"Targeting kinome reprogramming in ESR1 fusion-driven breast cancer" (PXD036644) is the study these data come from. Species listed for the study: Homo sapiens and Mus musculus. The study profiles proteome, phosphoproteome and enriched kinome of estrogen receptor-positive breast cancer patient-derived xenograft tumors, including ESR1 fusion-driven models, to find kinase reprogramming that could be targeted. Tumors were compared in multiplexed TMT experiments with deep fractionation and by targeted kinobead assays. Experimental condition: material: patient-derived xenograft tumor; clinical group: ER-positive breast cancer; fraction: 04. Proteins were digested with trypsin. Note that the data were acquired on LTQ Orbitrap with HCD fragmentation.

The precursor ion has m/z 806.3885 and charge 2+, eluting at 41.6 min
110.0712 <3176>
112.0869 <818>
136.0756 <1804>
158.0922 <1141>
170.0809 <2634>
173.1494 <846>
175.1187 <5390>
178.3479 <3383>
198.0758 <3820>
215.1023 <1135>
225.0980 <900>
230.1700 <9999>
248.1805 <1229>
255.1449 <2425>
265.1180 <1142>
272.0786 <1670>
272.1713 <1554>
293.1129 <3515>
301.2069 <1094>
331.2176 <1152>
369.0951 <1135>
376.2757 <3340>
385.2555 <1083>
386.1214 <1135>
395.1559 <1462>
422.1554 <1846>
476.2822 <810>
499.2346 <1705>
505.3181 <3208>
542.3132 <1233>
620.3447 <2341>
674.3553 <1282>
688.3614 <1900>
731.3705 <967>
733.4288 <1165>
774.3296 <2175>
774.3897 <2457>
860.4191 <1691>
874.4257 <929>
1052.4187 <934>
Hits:
* [+229.1629]-TVEDADM[+15.9949]ELTSR (0.90)
Modified residues: a TMT 6/10/11-plex tag on the N-terminus and oxidation on M7
Formula: C62[13C]4H111N16[15N]O27S
Monoisotopic mass: 1610.7661 Da
Precursor mass error: -2.2 ppm
Share of listed intensity explained: 34%
Residues whose order the peaks leave open: V2-D4, A5-D6, M7-E8, L9-S11
Labelled peaks: {"R-NH3 immonium": 112.0869, "y1-NH3": 158.0922, "y1": 175.1187, "whole tag": 230.1700, "b1": 331.2176, "y4": 476.2822, "b4": 674.3553, "y6-CH4SO": 688.3614, "precursor-CH4SO 2+": 774.3897, "b6": 860.4191, "y8-CH4SO": 874.4257}